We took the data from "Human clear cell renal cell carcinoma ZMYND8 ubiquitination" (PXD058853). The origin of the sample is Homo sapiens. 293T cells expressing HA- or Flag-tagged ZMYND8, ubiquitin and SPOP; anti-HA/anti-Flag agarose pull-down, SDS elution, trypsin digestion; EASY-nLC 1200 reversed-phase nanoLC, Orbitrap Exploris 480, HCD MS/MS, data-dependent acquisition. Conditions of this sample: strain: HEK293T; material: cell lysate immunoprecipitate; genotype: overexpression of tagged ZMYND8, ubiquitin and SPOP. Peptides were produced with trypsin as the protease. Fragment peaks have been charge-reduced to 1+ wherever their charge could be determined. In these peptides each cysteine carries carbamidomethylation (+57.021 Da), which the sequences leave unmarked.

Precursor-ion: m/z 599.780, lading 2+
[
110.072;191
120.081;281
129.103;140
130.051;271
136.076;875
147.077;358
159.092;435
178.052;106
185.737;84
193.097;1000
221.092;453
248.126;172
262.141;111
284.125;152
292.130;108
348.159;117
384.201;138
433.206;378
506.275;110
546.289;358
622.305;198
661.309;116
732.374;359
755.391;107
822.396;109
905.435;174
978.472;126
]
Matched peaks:
- 147.077: y1 +Q
- 248.126: y2 +T
- 978.472: y8
- 221.092: b2 +GY
- 292.130: b3 +A
- 822.396: b7
- 130.051: y1-NH3
- 193.097: a2
- 110.072: imm. H
- 120.081: imm. F
- 136.076: imm. Y
Putative IDs:
  GYAFVHFETQ (high)
Share of listed intensity explained: 56% | Bond coverage: 5 of 9 | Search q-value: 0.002 | Organism: Homo sapiens | Measured neutral mass: 1197.545 Da | Termini: one end was not made by the enzyme | Residues whose order the peaks leave open: G1-Y2, F4-F7